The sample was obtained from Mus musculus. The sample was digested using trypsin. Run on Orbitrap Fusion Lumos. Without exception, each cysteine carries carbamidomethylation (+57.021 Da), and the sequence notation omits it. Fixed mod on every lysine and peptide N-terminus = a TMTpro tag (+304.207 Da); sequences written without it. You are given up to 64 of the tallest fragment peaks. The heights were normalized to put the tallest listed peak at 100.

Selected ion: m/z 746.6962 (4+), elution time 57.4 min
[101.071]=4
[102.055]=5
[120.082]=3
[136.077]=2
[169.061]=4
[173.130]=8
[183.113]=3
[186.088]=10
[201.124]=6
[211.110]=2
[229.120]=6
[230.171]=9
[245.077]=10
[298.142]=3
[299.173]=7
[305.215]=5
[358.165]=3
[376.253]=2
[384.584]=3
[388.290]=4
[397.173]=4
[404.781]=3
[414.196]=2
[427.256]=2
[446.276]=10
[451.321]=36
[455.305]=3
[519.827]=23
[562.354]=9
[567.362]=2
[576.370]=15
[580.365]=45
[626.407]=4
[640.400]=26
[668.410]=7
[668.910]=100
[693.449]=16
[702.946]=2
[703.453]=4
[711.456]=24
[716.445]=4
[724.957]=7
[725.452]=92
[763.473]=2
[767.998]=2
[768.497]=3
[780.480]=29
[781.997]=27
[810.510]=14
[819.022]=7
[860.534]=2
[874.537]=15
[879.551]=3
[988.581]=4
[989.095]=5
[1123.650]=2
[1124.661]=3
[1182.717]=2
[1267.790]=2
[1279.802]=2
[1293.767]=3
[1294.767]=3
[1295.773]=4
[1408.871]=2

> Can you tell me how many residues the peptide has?
Its length is 19 residues.

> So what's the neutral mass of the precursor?
Mass (neutral) 2982.756 Da, computed as (m/z − 1.00728) × 4.

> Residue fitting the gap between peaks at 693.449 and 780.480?
The residue mass of serine (S) is 87.032, which matches the gap of 87.031.

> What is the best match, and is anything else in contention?
AKTELQGLIGQLDEVSLEK
Probability correct: 0.99

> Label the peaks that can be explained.
101.07,Imm-Q
102.06,Imm-E
173.13,internal SL-CO
183.11,internal SL-H2O
186.09,internal QG
201.12,internal SL
229.12,internal LD
245.08,internal DE
299.17,internal LQG
305.22,cleaved tag
358.17,internal LDE
376.25,b1
404.78,b2^2
451.32,y1
455.31,b3^2
519.83,b4^2
562.35,y2-H2O
567.36,b5-H2O^2
576.37,b5^2
580.37,y2
640.40,b6^2
668.91,b7^2
693.45,y3
716.45,b8-H2O^2
725.45,b8^2
780.48,y4
782.00,b9^2
810.51,b10^2
874.54,b11^2
879.55,y5
1279.80,b6

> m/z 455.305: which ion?
m/z 455.305 is due to b3^2, that is, the first 3 residues (AKT), charge 2+.

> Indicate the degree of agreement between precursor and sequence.
The calculated m/z comes out at 746.6928, for an error of +4.5 ppm.

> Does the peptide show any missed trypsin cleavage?
Yes, 1; the enzyme did not cut after K2.

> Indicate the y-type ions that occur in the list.
y1, y2, y3, y4 and y5.